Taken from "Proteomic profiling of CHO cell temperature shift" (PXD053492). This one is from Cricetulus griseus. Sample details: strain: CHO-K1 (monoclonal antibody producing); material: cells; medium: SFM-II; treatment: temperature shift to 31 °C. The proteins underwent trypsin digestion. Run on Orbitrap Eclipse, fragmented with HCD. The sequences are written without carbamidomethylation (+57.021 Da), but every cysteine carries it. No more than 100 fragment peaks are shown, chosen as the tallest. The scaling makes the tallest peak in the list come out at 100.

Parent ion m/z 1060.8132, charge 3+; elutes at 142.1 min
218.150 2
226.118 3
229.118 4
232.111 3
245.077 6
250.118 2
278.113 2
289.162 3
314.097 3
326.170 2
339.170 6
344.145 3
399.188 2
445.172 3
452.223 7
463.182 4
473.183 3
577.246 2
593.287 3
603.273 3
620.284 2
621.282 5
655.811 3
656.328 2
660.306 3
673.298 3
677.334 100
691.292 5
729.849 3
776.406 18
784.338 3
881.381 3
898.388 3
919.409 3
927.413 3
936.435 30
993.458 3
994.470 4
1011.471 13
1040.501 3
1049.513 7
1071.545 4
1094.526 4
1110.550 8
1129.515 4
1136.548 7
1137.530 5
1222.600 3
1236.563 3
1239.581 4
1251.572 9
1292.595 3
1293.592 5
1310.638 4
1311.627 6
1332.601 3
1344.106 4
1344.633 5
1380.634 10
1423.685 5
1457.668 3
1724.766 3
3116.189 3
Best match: FGSSEIYNIVEAFDEVEDSLCVPQYNR
ID confidence: 99%
Also possible: none in contention
Mods: only the fixed ones
Elemental formula: C140H206N34O49S
Calculated monoisotopic mass: 3179.4394 Da
Mass error: -6.8 ppm
Cleavages seen: 17 of 26
Neutral mass: 3179.418 Da
Assigned peaks: 289.162 y2+ | 452.223 y3+ | 677.334 y5+ | 339.170 y5++ | 776.406 y6+ | 936.435 y7+ | 1049.513 y8+ | 1136.548 y9+ | 1251.572 y10+ | 1380.634 y11+ | 621.282 b6+ | 784.338 b7+ | 898.388 b8+ | 1011.471 b9+ | 1110.550 b10+ | 1239.581 b11+ | 1310.638 b12+ | 1457.668 b13+ | 660.306 y5-NH3+ | 919.409 y7-NH3+ | 927.413 y15-NH3++ | 603.273 b6-H2O+ | 881.381 b8-NH3+ | 993.458 b9-H2O+ | 1292.595 b12-H2O+ | 1293.592 b12-NH3+ | 593.287 a6+ | 226.118 int PQ | 229.118 int VE | 245.077 int DE | 250.118 int YN-CO | 278.113 int YN | 344.145 int DEV | 463.182 int EAFD | 473.183 int DEVE